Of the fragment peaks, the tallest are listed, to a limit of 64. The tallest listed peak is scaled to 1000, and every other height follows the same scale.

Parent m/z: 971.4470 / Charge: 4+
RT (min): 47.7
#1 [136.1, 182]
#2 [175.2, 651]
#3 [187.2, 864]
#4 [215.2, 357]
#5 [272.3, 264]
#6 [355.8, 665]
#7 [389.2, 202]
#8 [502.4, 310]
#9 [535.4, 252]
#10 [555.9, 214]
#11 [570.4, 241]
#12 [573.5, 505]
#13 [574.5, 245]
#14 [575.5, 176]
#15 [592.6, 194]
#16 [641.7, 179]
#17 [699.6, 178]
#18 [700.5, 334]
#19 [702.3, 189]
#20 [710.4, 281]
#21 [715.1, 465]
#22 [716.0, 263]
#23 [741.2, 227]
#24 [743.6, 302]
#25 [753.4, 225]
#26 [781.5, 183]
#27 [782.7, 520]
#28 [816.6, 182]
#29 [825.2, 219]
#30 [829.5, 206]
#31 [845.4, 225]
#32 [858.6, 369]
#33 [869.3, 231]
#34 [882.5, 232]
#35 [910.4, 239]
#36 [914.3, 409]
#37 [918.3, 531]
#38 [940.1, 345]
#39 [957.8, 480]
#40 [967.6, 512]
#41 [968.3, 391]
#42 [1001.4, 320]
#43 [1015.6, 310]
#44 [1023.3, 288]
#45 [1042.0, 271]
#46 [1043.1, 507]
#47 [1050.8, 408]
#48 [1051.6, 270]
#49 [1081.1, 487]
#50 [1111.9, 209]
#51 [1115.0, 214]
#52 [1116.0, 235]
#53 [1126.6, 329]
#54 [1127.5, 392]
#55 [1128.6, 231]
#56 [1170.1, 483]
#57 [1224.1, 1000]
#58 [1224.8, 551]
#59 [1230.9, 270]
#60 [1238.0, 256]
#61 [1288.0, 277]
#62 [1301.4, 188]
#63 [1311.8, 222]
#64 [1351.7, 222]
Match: TIYEHDRVPAGWNDESGSDRTADGNAADTAHALVDR (90%)
Modified residues: none
Chemical formula: C161H244N52O61
Calculated mass: 3881.7589 Da
Cleavages seen: 13 of 35
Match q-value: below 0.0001
From protein: Fatty acid synthase (MSMEI_4637, I7GCU8)
Position in protein: 2-37
Organism: Mycolicibacterium smegmatis
Order taken from the database: T1-I2, Y3-E4, H5-D14, S16-D23, G24-N25, A26-D28, V34-D35
Ion assignments:
- 175.2: y1 +R
- 389.2: y3 +VD
- 502.4: y4 +L
- 573.5: y5 +A
- 710.4: y6 +H
- 355.8: y6^2
- 781.5: y7 +A
- 882.5: y8 +T
- 570.4: y11^2 +AAD
- 1050.8: y21^2
- 1115.0: y22^2 +E
- 1126.6: y32^3
- 215.2: b2 +TI
- 858.6: b23^3
- 1001.4: b28^3
- 272.3: y2-H2O
- 187.2: a2
- 136.1: immonium Y
- 574.5: y5 isotope

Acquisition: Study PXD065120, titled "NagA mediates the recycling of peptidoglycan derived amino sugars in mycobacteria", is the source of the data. Taxon: Mycolicibacterium smegmatis. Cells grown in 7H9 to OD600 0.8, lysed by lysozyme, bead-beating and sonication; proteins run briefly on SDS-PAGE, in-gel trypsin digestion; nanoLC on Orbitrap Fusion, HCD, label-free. Conditions of this sample: material: whole cells; medium: Middlebrook 7H9; time: mid-exponential phase (OD600 0.8); genotype: wild type. Proteins were subjected to digestion with trypsin. Which instrument? Orbitrap Fusion. Fragment tolerance: 0.5 m/z.